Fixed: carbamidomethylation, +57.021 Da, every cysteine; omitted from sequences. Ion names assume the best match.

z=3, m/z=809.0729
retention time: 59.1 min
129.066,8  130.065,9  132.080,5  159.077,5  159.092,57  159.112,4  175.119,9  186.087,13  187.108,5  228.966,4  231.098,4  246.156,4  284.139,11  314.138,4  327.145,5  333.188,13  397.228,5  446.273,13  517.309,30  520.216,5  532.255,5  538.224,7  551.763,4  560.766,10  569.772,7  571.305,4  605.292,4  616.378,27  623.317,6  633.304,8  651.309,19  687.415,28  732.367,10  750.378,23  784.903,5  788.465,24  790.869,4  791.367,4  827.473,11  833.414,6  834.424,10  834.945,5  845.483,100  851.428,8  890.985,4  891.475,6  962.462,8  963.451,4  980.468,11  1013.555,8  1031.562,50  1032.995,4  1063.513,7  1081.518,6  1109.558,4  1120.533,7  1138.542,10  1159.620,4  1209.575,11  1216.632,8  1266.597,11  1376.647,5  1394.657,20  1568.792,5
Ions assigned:
m/z 129.066: int. GA
m/z 159.077: a2
m/z 159.092: imm W
m/z 175.119: y1
m/z 186.087: int. GQ
m/z 231.098: int. TE
m/z 246.156: y2
m/z 333.188: y3
m/z 446.273: y4
m/z 517.309: y5
m/z 520.216: b5-H2O
m/z 532.255: b10-H2O++
m/z 538.224: b5
m/z 560.766: b11-H2O++
m/z 569.772: b11++
m/z 571.305: y11-H2O++
m/z 605.292: b12++
m/z 616.378: y6
m/z 623.317: a6
m/z 633.304: b6-H2O
m/z 651.309: b6
m/z 687.415: y7
m/z 732.367: b7-H2O
m/z 750.378: b7
m/z 788.465: y8
m/z 790.869: b15++
m/z 791.367: b15++ iso1
m/z 827.473: y9-H2O
m/z 833.414: b8-H2O
m/z 845.483: y9
m/z 851.428: b8
m/z 962.462: b9-H2O
m/z 980.468: b9
m/z 1013.555: y10-H2O
m/z 1031.562: y10
m/z 1063.513: b10-H2O
m/z 1081.518: b10
m/z 1120.533: b11-H2O
m/z 1138.542: b11
m/z 1159.620: y11
m/z 1209.575: b12
m/z 1266.597: b13
m/z 1376.647: b14-H2O
m/z 1394.657: b14
Proposed peptide: EGVDHLVTETGAGQWGTAVALSAR (high, 99%)
Modified residues: none
Elemental formula: C104H165N31O36
Precursor mass error: -2.7 ppm
Matched intensity: 85%
Bonds covered: 19 of 23
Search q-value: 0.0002
Measured neutral mass: 2424.197 Da
Stretches of unproven order: E1-H5

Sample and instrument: Sample details: organism: Metallosphaera javensis and Candidatus Micrarchaeota ARM-1; material: whole cells; treatment: co-culture with symbiont ARM-1. Proteins were proteolysed with trypsin. Recorded with HCD fragmentation (instrument: Orbitrap Exploris 480).